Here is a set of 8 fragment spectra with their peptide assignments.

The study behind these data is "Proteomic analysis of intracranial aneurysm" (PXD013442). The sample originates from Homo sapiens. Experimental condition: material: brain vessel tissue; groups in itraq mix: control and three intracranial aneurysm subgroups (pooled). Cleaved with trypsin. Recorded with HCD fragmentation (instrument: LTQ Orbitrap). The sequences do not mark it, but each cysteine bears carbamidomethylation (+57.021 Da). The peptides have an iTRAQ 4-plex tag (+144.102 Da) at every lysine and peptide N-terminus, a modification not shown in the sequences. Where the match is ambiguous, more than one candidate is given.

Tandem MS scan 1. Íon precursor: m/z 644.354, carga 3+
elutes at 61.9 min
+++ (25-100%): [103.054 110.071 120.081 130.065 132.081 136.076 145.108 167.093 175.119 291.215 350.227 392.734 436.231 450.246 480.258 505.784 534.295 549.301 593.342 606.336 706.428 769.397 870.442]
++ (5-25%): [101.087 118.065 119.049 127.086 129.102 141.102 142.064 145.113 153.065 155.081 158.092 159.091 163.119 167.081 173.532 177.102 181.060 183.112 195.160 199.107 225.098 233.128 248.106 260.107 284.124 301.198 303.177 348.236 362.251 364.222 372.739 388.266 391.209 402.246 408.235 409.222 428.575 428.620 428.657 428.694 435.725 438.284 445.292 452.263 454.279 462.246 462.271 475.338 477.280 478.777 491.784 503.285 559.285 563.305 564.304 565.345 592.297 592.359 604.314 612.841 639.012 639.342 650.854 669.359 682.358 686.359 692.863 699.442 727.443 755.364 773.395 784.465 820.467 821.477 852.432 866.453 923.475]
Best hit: YTAILNQIPSHSSSIR
Confidence: almost certain, 99%
Other candidates: nothing close
Explained intensity: 32%
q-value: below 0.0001
From protein: Collagen alpha-1(XIV) chain (COL14A1, Q05707)
Location: 1635-1650
Protein's organism: Homo sapiens
Annotation: 110.071 imm H, 136.076 imm Y, 145.108 tag ion, 158.092 y1-NH3, 175.119 y1, 391.209 b2-H2O, 409.222 b2, 435.725 y8^2, 452.263 a3, 462.246 b3-H2O, 462.271 y4, 480.258 b3, 549.301 y5, 565.345 a4, 593.342 b4, 604.314 y11-H2O^2, 686.359 y6, 706.428 b5, 773.395 y7, 820.467 b6, 821.477 b6 isotope, 852.432 y8-H2O, 870.442 y8

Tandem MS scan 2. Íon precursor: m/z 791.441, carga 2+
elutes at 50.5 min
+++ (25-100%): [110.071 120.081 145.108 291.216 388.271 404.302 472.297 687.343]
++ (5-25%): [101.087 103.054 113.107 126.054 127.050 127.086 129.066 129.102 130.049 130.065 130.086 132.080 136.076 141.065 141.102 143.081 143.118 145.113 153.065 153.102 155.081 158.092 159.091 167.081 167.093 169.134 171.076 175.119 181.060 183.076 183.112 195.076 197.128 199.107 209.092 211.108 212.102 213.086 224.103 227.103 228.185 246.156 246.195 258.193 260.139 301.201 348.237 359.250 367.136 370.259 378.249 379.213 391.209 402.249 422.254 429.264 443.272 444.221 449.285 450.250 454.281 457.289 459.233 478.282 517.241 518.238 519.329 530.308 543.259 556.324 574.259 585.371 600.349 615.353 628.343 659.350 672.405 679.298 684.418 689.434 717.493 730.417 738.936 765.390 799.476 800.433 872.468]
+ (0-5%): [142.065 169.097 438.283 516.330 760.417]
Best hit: YAALSDQGLDIK
Confidence: almost certain, 99%
Other candidates: nothing close
Explained intensity: 19%
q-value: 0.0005
From protein: Palladin (PALLD, Q8WX93)
Location: 1348-1359
Protein's organism: Homo sapiens
Annotation: 136.076 imm Y, 291.216 y1, 379.213 b2, 404.302 y2, 422.254 a3, 450.250 b3, 519.329 y3, 672.405 y5-NH3, 689.434 y5, 765.390 b6

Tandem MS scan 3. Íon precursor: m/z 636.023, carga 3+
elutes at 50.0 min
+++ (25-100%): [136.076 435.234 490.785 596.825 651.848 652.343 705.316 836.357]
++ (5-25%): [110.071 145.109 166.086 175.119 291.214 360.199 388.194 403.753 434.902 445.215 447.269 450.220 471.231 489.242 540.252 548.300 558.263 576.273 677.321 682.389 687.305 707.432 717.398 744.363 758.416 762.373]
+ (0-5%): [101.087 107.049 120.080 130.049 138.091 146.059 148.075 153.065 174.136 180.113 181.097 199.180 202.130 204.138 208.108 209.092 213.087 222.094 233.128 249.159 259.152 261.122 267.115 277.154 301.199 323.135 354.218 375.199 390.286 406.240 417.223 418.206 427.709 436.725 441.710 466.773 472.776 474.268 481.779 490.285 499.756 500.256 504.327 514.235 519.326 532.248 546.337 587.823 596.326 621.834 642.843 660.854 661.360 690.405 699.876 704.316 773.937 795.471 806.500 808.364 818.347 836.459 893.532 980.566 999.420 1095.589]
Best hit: TEVSSNHVLIYLDK
Confidence: highly likely, 90%
Other candidates: nothing close
Explained intensity: 15%
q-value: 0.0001
From protein: Alpha-2-macroglobulin (A2M, P01023)
Location: 1408-1421
Protein's organism: Homo sapiens
Annotation: 110.071 imm H, 136.076 imm Y, 145.109 tag ion, 291.214 y1, 375.199 b2, 406.240 y2, 441.710 b7-NH3^2, 450.220 b7^2, 474.268 b3, 499.756 b8^2, 500.256 b8^2 isotope, 519.326 y3, 682.389 y4, 744.363 b6-H2O, 762.373 b6, 795.471 y5

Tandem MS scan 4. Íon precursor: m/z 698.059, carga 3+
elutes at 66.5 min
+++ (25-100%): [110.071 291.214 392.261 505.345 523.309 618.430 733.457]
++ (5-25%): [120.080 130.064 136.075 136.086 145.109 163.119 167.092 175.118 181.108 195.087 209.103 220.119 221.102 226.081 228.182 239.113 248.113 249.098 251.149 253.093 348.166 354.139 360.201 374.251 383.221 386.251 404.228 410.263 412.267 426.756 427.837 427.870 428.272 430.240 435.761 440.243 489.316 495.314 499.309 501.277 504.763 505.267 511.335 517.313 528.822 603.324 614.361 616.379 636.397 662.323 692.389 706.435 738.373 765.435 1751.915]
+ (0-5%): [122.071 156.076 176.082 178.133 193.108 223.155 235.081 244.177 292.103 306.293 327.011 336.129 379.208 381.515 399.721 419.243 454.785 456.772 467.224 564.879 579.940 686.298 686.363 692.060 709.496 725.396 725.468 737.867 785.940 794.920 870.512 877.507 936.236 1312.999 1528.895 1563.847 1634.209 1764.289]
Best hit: LQHLENELTHDIITK
Confidence: almost certain, 99%
Other candidates: nothing close
Explained intensity: 57%
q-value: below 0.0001
From protein: Alpha-1-antitrypsin (SERPINA1, P01009)
Location: 284-298
Protein's organism: Homo sapiens
Annotation: 110.071 imm H, 145.109 tag ion, 221.102 int(TH-H2O), 223.155 int(HL-CO), 239.113 int(TH), 251.149 int(HL), 253.093 int(HD), 291.214 y1, 336.129 int(THD-H2O), 354.139 int(THD), 374.251 y2-H2O, 379.208 int(QHL), 383.221 b5^2, 386.251 b2, 392.261 y2, 426.756 y6-H2O^2, 435.761 y6^2, 440.243 b6^2, 467.224 int(LTHD), 495.314 a3, 504.763 b7^2, 505.345 y3, 523.309 b3, 618.430 y4, 636.397 b4, 692.060 precursor-H2O^3, 733.457 y5, 737.867 b11^2, 765.435 b5, 870.512 y6

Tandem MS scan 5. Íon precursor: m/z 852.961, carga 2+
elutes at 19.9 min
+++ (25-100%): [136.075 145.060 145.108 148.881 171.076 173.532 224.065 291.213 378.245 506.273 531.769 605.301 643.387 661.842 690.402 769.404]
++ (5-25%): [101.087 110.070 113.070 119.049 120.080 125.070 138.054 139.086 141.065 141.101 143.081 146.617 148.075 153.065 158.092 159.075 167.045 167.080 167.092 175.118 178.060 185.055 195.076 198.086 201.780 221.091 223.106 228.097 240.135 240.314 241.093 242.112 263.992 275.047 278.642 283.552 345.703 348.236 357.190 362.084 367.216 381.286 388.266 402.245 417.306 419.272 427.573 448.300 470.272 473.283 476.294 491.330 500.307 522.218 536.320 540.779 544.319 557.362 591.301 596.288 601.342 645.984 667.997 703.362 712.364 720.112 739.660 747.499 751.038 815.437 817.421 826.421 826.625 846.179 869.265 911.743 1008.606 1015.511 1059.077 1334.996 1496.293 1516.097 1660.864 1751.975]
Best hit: KASDAEGDVAALNR
Confidence: almost certain, 99%
Other candidates: nothing close
Explained intensity: 21%
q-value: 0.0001
From protein: Isoform 2 of Tropomyosin alpha-4 chain (TPM4, P67936-2)
Location: 77-90
Protein's organism: Homo sapiens
Annotation: 145.108 tag ion, 158.092 y1-NH3, 175.118 y1, 402.245 y3, 417.306 b1, 473.283 y4, 531.769 b8^2, 544.319 y5, 557.362 b3-H2O, 643.387 y6, 690.402 b4, 815.437 y8, 1015.511 y10

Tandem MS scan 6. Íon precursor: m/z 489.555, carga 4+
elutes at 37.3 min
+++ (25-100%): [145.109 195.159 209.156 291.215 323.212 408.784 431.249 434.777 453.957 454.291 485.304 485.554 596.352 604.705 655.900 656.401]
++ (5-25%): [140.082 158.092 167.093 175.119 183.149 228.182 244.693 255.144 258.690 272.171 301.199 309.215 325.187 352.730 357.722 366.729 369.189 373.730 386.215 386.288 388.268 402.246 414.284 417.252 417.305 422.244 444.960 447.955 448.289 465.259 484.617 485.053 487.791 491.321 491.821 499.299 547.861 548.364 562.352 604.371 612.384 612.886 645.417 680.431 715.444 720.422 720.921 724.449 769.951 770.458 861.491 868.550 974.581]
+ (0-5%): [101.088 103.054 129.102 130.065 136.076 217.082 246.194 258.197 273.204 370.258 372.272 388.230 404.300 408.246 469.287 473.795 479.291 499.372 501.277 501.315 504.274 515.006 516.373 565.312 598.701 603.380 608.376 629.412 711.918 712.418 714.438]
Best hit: KVESELIKPINPR
Confidence: almost certain, 99%
Other candidates: nothing close
Explained intensity: 65%
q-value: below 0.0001
From protein: Vitamin K-dependent protein S (PROS1, P07225)
Location: 433-445
Protein's organism: Homo sapiens
Annotation: 145.109 tag ion, 158.092 y1-NH3, 175.119 y1, 209.156 b1^2, 217.082 int(ES), 255.144 y2-NH3, 258.690 b2^2, 272.171 y2, 323.212 b3^2, 325.187 int(PIN), 357.722 b4-H2O^2, 366.729 b4^2, 369.189 y3-NH3, 370.258 int(KP), 386.215 y3, 386.288 int(IK), 417.305 b1, 422.244 b5-H2O^2, 431.249 b5^2, 434.777 y6^2, 453.957 b8^3, 454.291 b8^3 isotope, 485.053 precursor-H2O^4, 485.304 precursor-NH3^4, 485.554 precursor-NH3^4 isotope, 487.791 b6^2, 491.321 y7^2, 491.821 y7^2 isotope, 499.299 y4, 499.372 int(LIK), 516.373 b2, 547.861 y8^2, 548.364 y8^2 isotope, 596.352 y5, 603.380 y9-H2O^2, 612.384 y9^2, 612.886 y9^2 isotope, 645.417 b3, 655.900 y10^2, 656.401 y10^2 isotope, 680.431 b8^2, 714.438 b4-H2O, 720.422 y11^2, 769.951 y12^2, 770.458 y12^2 isotope, 861.491 b5, 868.550 y6, 974.581 b6

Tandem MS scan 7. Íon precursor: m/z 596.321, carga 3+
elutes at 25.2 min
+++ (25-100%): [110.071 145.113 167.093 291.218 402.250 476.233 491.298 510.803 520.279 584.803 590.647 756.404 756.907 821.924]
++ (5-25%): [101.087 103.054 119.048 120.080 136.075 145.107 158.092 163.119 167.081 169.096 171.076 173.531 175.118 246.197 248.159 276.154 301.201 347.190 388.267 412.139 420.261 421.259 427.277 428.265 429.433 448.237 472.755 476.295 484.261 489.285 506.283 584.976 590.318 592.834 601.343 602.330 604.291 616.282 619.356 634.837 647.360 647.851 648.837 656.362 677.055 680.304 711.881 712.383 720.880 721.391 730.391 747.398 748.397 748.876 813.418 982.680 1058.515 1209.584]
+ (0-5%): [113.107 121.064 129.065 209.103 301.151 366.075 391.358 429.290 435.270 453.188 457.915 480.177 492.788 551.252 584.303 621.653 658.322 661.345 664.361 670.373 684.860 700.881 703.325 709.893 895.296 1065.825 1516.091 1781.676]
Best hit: MAEQYKEQAEK
Confidence: highly likely, 90%
Other candidates: nothing close
Explained intensity: 56%
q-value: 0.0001
From protein: Myosin-11 (MYH11, P35749)
Location: 1864-1874
Protein's organism: Homo sapiens
Annotation: 136.075 imm Y, 248.159 a1, 276.154 b1, 291.218 y1, 347.190 b2, 402.250 y2-H2O, 420.261 y2, 448.237 a3, 476.233 b3, 491.298 y3, 510.803 y6^2, 520.279 b6^2, 584.803 b7^2, 590.318 precursor-H2O^3, 590.647 precursor-NH3^3, 601.343 y4-H2O, 602.330 y4-NH3, 604.291 b4, 619.356 y4, 647.360 y8-H2O^2, 647.851 y8-NH3^2, 648.837 b8^2, 656.362 y8^2, 711.881 y9-H2O^2, 712.383 y9-NH3^2, 720.880 y9^2, 730.391 y5-H2O, 747.398 y10-H2O^2, 748.397 y5, 748.876 b10^2, 756.404 y10^2, 756.907 y10^2 isotope

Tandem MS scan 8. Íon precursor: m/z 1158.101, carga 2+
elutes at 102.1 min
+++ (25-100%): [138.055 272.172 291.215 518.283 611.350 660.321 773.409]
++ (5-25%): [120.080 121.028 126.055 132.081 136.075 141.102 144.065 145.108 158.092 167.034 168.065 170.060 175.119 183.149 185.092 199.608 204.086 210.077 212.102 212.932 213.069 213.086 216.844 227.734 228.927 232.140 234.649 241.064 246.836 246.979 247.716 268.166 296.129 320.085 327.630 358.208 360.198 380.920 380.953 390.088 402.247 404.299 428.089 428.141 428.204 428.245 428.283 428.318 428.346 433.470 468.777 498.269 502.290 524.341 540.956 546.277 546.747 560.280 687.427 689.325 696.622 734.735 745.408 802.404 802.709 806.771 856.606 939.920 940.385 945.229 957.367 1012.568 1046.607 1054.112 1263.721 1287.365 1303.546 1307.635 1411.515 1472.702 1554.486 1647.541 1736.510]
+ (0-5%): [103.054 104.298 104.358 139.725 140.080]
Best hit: SAGWNIPIGLLYCDLPEPR
Confidence: almost certain, 99%
Other candidates: nothing close
Explained intensity: 33%
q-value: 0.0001
From protein: Serotransferrin (TF, P02787)
Location: 144-162
Protein's organism: Homo sapiens
Annotation: 136.075 imm Y, 145.108 tag ion, 158.092 y1-NH3, 175.119 y1, 232.140 b1, 268.166 int(PIG), 272.172 y2, 360.198 b3, 498.269 y4, 518.283 a4, 546.277 b4, 611.350 y5, 660.321 b5, 745.408 a6, 773.409 b6